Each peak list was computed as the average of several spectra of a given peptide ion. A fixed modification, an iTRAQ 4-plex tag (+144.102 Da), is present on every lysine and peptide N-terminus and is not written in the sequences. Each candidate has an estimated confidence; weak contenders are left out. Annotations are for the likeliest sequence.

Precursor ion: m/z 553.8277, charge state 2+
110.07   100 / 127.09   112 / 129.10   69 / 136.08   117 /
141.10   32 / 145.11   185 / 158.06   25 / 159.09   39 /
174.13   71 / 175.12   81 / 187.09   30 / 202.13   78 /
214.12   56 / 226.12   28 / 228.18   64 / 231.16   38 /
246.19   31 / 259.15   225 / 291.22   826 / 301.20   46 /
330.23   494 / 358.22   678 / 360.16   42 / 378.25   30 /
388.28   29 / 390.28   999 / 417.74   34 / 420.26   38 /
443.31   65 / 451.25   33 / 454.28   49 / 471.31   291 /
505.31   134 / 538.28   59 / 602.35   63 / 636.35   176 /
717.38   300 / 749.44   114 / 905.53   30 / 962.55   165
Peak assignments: 291.22 is y1; 390.28 is y2; 505.31 is y3; 636.35 is y4; 749.44 is y5; 905.53 is y7; 202.13 is b1; 259.15 is b2; 358.22 is b3; 471.31 is b4; 602.35 is b5; 717.38 is b6; 174.13 is a1; 231.16 is a2; 330.23 is a3; 443.31 is a4; 360.16 is internal-IMD; 145.11 is tag ion
Match: GGVIMDVK
Estimated confidence: almost certain
Mods: only the fixed ones; Chemical formula: C43[13C]6H87N11[15N]2O13S; Matched intensity: 79%; Cleavages seen: 7 of 7; Taxon: Plasmodium falciparum; Order not fixed by the main ion series: none

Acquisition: The biological material was derived from Plasmodium falciparum. Fragmentation used: HCD.